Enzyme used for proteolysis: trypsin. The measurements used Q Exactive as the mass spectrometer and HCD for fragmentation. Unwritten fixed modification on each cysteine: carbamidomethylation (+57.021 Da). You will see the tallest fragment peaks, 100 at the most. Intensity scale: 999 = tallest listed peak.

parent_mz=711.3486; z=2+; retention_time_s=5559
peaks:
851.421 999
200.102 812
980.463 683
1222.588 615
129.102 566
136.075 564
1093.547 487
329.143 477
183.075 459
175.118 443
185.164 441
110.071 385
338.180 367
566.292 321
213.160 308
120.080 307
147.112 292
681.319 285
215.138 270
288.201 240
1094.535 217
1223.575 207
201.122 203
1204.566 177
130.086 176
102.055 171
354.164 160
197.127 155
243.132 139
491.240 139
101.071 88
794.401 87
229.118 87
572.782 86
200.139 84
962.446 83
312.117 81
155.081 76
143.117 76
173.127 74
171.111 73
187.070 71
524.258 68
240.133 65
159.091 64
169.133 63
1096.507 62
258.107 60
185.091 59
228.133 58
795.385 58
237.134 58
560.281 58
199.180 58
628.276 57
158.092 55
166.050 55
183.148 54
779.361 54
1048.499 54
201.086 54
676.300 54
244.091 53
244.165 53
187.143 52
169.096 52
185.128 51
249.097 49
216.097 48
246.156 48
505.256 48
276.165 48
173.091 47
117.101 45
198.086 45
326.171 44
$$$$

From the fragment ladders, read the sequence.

With m/z 711.3486 and charge 2+, the precursor has a neutral mass of 1420.683 Da.

y series from the C-terminal end, starting value H2O + H+ (19.018):
y1 175.118: +156.100 = R
y2 338.180: +163.062 = Y
y4 566.292: +228.112 = possibly D + L/I, or E + V, or M + P (order not shown)
y5 681.319: +115.027 = D
y6 794.401: +113.082 = L/I
y7 851.421: +57.020 = G
y8 980.463: +129.042 = E
y9 1093.547: +113.084 = L/I
y10 1222.588: +129.041 = E
The whole peptide (MH+) lies 199.10 above the last y ion, matching possibly A + Q (order not shown)

Take a proton (1.007) as the start and read the b series from the N-terminus:
b2 200.102: +199.095 = possibly A + Q (order not shown)
b3 329.143: +129.041 = E

Putting the steps together: <gap 199.095>ELEGLD<gap 228.112>YR. This is not a full sequence. L = Leu or Ile.

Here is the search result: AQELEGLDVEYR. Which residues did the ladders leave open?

- AQ: calculated 199.096, observed 199.095
- VE: calculated 228.111, observed 228.112
The whole peptide comes to 1420.683 Da, against 1420.683 measured.

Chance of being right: 0.99
Fragment assignments:
y1	175.118
y2	338.180
y4	566.292
y5	681.319
y6	794.401
y7	851.421
y8	980.463
y9	1093.547
y10	1222.588
b2	200.102
b3	329.143
y1-NH3	158.092
y8-H2O	962.446
b2-NH3	183.075
b3-NH3	312.117
int(GL-CO)	143.117
int(GL)	171.111
int(EG)	187.070
int(LD-CO)	201.122
int(EL-CO)	215.138
int(LD)	229.118
int(EL)	243.132
int(QE)	258.107
imm Q	101.071
imm E	102.055
imm Y	136.075